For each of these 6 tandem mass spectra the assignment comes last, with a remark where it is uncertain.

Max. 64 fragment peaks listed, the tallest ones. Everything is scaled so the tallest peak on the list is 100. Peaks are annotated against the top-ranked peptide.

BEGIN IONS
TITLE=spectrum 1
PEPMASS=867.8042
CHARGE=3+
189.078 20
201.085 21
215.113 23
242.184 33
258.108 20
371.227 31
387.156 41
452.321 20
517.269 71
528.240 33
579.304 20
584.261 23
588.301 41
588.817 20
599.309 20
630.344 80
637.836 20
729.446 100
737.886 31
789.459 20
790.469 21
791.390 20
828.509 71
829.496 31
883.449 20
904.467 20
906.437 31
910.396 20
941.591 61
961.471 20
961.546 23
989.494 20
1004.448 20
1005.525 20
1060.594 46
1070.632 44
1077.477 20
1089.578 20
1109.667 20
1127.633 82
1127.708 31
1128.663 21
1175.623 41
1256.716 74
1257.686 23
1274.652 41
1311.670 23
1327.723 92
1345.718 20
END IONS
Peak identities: 517.269 = y4; 828.509 = y7; 941.591 = y8; 1070.632 = y9; 1127.633 = y10; 1327.723 = y12; 789.459 = b6; 904.467 = b7; 588.301 = b10++; 1274.652 = b11; 637.836 = b11++; 1345.718 = b12; 737.886 = b13++; 579.304 = b10-H2O++; 242.184 = a2; 258.108 = internal-AEG; 790.469 = b6 13C
Best candidate: (+57.02)-LVKDYLDGVDVAEGELVVLENVR, less likely
Neutral mass: 2600.391 Da

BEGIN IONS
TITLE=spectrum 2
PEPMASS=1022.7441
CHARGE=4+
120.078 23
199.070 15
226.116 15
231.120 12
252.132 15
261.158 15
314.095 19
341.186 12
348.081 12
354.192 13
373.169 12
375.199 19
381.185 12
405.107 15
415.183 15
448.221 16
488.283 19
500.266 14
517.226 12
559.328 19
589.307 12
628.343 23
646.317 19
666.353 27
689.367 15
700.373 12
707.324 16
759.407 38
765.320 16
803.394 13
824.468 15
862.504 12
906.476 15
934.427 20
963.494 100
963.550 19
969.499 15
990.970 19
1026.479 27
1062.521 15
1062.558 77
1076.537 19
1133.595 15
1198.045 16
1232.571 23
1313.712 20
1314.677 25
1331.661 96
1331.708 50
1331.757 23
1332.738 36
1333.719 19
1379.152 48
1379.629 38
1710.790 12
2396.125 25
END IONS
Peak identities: 261.158 = y2; 375.199 = y3; 488.283 = y4; 559.328 = y5; 759.407 = y7; 906.476 = y8; 963.494 = y9; 1062.558 = y10; 1133.595 = y11; 1331.708 = y13; 666.353 = y13++; 628.343 = b6; 824.468 = b8; 934.427 = b16++; 990.970 = b17++; 1026.479 = b18++; 1198.045 = b21++; 1379.152 = b24++; 1313.712 = y13-H2O; 1314.677 = y13-NH3; 354.192 = b7-H2O++; 1232.571 = b22-H2O++; 405.107 = internal-C(+57.02)ED; 415.183 = internal-AVDE; 120.078 = F immonium
Best candidate: AADNKKPVNSW(+3.99)TC(+57.02)EDFLAVDESFQPTAVGFAEALNNK, less likely
Neutral mass: 4086.947 Da

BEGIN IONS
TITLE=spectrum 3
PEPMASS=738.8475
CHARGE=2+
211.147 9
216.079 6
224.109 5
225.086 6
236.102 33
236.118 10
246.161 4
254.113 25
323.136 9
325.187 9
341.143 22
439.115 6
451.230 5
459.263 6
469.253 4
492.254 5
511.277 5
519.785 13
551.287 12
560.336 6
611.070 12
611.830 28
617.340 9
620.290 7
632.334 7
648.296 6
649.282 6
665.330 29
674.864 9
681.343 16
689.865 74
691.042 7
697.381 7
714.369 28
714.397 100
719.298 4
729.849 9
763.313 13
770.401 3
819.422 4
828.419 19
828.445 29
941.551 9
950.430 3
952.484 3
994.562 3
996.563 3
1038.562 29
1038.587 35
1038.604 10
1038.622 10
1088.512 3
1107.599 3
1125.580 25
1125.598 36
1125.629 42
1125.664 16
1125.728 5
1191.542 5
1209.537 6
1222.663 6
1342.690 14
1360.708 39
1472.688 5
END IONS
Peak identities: 246.161 = y2; 459.263 = y4; 617.340 = y6; 714.397 = y7; 828.445 = y8; 1038.562 = y10; 519.785 = y10++; 1125.598 = y11; 1222.663 = y12; 611.830 = y12++; 439.115 = b4; 763.313 = b7; 511.277 = y10-NH3++; 1107.599 = y11-H2O; 254.113 = b3-H3PO4; 341.143 = b4-H3PO4; 551.287 = b6-H3PO4; 665.330 = b7-H3PO4; 689.865 = parent-H3PO4++; 729.849 = parent-H2O++; 211.147 = internal-PL; 325.187 = internal-PLN
Best candidate: SS(+79.97)PSPLNPGTNVAR, more likely than not; S(+79.97)SPSPLNPGTNVAR, less likely
Too few site-determining ions to place the modification firmly.
Organism: Escherichia coli; Neutral mass: 1475.680 Da

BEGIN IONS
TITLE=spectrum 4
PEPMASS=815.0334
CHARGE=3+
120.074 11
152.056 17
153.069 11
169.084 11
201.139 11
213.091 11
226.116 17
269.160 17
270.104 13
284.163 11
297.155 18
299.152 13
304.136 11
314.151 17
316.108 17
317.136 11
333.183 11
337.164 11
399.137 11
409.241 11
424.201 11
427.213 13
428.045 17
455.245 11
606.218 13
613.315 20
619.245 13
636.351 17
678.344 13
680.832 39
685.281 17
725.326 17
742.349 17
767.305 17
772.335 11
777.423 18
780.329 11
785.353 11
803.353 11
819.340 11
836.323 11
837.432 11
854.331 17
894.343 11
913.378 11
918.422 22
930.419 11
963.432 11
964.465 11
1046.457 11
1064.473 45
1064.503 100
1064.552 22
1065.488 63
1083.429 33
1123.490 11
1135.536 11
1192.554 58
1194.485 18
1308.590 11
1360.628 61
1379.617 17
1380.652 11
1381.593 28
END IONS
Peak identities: 333.183 = y3; 636.351 = y5; 1064.503 = y9; 1135.536 = y10; 1192.554 = y11; 1360.628 = y13; 680.832 = y13++; 767.305 = b7; 854.331 = b8; 1083.429 = b10; 1379.617 = b14; 836.323 = b8-H2O; 297.155 = internal-QPA
Best candidate: GQEGM(+15.99)TFSTQPAGAPDTDW(+3.99)LADK, about even
Neutral mass: 2442.078 Da

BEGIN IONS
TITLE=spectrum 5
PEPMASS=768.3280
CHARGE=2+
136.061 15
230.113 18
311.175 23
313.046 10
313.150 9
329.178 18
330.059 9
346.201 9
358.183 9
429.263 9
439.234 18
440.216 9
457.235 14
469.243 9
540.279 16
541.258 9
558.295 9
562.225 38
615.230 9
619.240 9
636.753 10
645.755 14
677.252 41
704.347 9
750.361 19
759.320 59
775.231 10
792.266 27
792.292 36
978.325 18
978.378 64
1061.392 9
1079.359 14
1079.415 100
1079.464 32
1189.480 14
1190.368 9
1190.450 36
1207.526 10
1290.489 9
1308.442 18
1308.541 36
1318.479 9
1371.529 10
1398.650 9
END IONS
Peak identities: 562.225 = y4; 677.252 = y5; 792.292 = y6; 978.378 = y7; 1079.415 = y8; 329.178 = b4; 457.235 = b5; 558.295 = b6; 1318.479 = b11; 1061.392 = y8-H2O; 1189.480 = y9-H2O; 1190.450 = y9-NH3; 1290.489 = y10-H2O; 645.755 = y10-H2O++; 311.175 = b4-H2O; 439.234 = b5-H2O; 440.216 = b5-NH3; 540.279 = b6-H2O; 541.258 = b6-NH3; 1371.529 = b12-H2O; 759.320 = parent-H2O++; 230.113 = internal-TQ
Best candidate: AGVTQTWDDY(+79.97)TAK, almost certain
Modified residues: phosphorylation on Y10; Organism: Escherichia coli; Neutral mass: 1534.641 Da

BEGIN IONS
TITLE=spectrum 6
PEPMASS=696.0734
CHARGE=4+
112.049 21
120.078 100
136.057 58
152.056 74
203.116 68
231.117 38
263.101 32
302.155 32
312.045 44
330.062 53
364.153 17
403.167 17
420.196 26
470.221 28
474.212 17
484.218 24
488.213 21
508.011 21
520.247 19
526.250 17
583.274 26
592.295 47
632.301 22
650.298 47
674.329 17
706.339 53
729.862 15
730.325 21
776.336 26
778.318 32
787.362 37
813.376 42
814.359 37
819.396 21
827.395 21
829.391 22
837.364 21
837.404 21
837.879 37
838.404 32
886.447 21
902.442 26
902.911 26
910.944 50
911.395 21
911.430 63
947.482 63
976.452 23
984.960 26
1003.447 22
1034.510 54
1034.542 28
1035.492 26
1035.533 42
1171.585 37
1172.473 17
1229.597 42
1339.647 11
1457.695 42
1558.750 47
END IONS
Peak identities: 592.295 = y5; 706.339 = y6; 947.482 = y8; 1034.510 = y9; 1171.585 = y10; 729.862 = y13++; 837.879 = y15++; 911.430 = y16++; 984.960 = y17++; 231.117 = b2; 302.155 = b3; 650.298 = b6; 813.376 = b7; 1339.647 = y12-H2O; 902.911 = y16-NH3++; 976.452 = y17-NH3++; 632.301 = b6-H2O; 364.153 = internal-FDT
Best candidate: MVAFSNYFFDTTQ(+0.98)GHSQINGC(+57.02)TVR, about even; MVAFSNYFFDTTQGHSQINGC(+57.02)TVR at M+1, less likely
A deamidated peptide is hard to tell from a heavier isotope of the unmodified one.
Neutral mass: 2780.264 Da

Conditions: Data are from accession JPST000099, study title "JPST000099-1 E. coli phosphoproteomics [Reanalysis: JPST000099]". The sample analysed here came from Escherichia coli. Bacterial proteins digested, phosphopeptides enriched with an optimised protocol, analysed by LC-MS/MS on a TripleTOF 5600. The proteins underwent trypsin digestion. The experiment used TripleTOF 5600 as its mass spectrometer.